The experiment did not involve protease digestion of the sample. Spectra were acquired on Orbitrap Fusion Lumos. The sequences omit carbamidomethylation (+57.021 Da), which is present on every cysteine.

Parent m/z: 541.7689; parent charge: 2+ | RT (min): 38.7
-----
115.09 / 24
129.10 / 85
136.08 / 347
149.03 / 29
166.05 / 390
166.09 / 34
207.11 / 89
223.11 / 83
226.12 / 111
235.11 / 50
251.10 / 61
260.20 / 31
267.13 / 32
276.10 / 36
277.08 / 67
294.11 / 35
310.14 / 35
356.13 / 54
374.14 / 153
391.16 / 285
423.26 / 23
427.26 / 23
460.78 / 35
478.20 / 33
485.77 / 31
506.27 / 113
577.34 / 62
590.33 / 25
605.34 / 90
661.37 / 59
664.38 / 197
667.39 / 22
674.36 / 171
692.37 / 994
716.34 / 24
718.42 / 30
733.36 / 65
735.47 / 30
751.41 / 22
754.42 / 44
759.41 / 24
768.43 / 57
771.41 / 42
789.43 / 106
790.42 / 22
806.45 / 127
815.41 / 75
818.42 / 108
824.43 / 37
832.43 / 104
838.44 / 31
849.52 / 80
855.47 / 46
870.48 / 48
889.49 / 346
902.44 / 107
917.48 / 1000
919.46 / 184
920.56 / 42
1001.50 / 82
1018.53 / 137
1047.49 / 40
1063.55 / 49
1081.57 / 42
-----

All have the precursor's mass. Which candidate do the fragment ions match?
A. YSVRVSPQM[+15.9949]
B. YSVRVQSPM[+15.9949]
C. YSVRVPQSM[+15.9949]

Answer: A
The b and y ion matches total 13 for A, 9 for B and 9 for C.

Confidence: confident, 99%
Fragment ions: 917.48 [b8] | 692.37 [b6] | 166.05 [y1] | 136.08 [Y immonium] | 889.49 [a8] | 391.16 [y3] | 664.38 [a6] | 919.46 [y8] | 674.36 [b6-H2O] | 374.14 [y3-NH3] | 506.27 [b4] | 226.12 [int(PQ)] | 902.44 [y8-NH3] | 789.43 [b7] | 832.43 [y7] | 605.34 [b5] | 223.11 [a2] | 815.41 [y7-NH3] | 277.08 [y2-NH3] | 733.36 [y6] | 577.34 [a5] | 251.10 [b2] | 768.43 [y7-CH4SO] | 855.47 [y8-CH4SO] | 771.41 [b7-H2O] | 276.10 [y2-H2O] | 294.11 [y2] | 478.20 [y4] | 716.34 [y6-NH3]
Likely interfering peptide: YANAKIYKL/2 at m/z 542.31, with 235.11 [b2] | 260.20 [y2] | 423.26 [y3] | 661.37 [b6] | 735.47 [y6] | 824.43 [b7] | 849.52 [y7] | 920.56 [y8]